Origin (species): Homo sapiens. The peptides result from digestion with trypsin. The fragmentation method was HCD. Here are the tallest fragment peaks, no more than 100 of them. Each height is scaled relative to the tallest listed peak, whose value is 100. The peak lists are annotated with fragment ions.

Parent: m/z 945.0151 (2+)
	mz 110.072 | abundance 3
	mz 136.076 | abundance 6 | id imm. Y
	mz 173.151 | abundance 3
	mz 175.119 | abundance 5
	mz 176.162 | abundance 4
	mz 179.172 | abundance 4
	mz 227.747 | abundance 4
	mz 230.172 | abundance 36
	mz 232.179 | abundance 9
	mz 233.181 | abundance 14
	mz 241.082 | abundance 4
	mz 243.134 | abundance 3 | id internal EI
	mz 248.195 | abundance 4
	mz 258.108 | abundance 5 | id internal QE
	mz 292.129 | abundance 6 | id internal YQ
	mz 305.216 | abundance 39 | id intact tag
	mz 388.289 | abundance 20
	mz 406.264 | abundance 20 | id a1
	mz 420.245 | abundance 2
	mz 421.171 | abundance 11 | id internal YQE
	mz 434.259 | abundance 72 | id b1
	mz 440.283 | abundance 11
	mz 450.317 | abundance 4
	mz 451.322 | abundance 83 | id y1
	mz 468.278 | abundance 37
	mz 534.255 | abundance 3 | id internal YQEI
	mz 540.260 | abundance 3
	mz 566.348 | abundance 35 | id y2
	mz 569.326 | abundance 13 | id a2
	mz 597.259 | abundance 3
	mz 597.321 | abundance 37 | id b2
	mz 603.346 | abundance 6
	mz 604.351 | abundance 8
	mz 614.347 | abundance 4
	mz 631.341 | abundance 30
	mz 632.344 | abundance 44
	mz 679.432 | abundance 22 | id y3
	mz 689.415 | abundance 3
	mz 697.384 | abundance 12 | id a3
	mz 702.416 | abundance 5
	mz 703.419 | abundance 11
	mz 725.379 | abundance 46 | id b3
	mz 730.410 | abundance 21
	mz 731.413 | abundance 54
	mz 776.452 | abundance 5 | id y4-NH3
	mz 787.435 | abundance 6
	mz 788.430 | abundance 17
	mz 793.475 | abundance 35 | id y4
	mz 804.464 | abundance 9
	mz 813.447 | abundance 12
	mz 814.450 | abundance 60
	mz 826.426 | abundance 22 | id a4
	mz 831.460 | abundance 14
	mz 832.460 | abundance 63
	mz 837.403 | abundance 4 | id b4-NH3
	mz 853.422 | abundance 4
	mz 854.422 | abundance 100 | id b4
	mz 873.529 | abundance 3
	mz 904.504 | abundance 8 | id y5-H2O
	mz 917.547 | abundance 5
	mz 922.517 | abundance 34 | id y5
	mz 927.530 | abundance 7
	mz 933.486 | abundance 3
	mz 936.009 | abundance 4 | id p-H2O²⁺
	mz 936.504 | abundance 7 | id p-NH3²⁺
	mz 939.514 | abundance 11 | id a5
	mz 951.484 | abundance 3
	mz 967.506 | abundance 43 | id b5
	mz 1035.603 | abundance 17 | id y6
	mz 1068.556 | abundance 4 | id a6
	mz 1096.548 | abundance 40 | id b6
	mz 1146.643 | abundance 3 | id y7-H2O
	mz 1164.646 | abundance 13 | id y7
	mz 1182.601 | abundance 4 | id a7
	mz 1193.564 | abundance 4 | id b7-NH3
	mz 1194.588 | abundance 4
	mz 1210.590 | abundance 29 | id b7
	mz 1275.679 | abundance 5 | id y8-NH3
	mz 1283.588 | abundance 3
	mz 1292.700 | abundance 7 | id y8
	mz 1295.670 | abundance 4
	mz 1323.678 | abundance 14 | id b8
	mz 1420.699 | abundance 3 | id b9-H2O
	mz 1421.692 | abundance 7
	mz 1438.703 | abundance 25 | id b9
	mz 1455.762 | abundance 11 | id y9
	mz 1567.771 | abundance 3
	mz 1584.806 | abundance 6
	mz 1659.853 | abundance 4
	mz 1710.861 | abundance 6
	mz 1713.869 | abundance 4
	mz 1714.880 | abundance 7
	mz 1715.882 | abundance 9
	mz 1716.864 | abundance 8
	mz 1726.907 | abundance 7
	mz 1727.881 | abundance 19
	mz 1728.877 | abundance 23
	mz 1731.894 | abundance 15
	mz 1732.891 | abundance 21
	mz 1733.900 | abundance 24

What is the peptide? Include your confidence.
[TMTpro]-EYQEIENLDK[TMTpro] [99%]

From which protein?
ASNSD1 upstream open reading frame protein (ASDURF, L0R819), residues 82 to 91.

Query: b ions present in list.
b1, b2, b3, b4, b5, b6, b7, b8 and b9.

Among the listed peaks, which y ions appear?
y1, y2, y3, y4, y5, y6, y7, y8 and y9.